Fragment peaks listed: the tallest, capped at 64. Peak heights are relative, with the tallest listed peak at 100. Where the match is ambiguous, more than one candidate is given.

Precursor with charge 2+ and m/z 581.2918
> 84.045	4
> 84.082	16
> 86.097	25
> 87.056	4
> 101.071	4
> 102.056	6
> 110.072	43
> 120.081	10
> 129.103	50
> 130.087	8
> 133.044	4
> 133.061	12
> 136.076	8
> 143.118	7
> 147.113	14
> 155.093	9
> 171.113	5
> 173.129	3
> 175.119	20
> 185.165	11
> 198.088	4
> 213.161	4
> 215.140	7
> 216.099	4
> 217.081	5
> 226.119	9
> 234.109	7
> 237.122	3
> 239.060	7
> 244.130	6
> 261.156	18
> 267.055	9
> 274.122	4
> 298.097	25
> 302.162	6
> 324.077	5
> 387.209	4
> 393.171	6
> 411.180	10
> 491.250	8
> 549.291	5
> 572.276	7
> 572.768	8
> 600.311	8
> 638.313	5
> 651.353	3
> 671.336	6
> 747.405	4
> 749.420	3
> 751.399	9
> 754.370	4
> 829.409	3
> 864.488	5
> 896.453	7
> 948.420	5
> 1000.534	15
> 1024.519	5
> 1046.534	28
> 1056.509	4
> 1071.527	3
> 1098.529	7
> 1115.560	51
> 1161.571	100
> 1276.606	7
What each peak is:
147.113 → y1 +K
261.156 → y2 +N
491.250 → y4 +TE
638.313 → y5 +F
751.399 → y6 +I
864.488 → y7 +I
1024.519 → y8 +C(cam)
298.097 → b2 +HC(cam)
411.180 → b3 +I
671.336 → b5 +IF
129.103 → y1-H2O
130.087 → y1-NH3
244.130 → y2-NH3
237.122 → y4-H2O++
393.171 → b3-H2O
754.370 → b6-H2O
572.276 → parent-H2O++
572.768 → parent-NH3++
1161.571 → parent
387.209 → int. C(cam)II
84.045 → immonium E-H2O
84.082 → immonium K-NH3
86.097 → immonium L/I
87.056 → immonium N
102.056 → immonium E
110.072 → immonium H
120.081 → immonium F
133.044 → immonium C(cam)
Assignment: HC(cam)IIFTENK
Est. probability: 99%
Other candidates: none found
Modified residues: carbamidomethylation on C2
Error: +3.6 ppm
Explained intensity: 57%
Bonds covered: 7 of 8
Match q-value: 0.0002
From protein: Uncharacterized protein (SMACR_00634, A0A8S8ZTG5)
Location: 220-228
Species: Sordaria macrospora
Order not fixed by the main ion series: T6-E7

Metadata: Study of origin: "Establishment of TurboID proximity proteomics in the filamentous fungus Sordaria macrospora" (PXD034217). Sample organism: Sordaria macrospora. The sample: material: mycelium; medium: Sordaria Westergaard's medium with 50 nM biotin and 40 mg/L arginine; time: 4 days growth; treatment: biotin boost 10 µM, 30 min; extract: biotin affinity purification (Strep-Tactin). Proteins were proteolysed with trypsin. MS/MS acquired on Q Exactive HF. Fragment m/z values are singly charged equivalents where a charge could be assigned, and as recorded otherwise.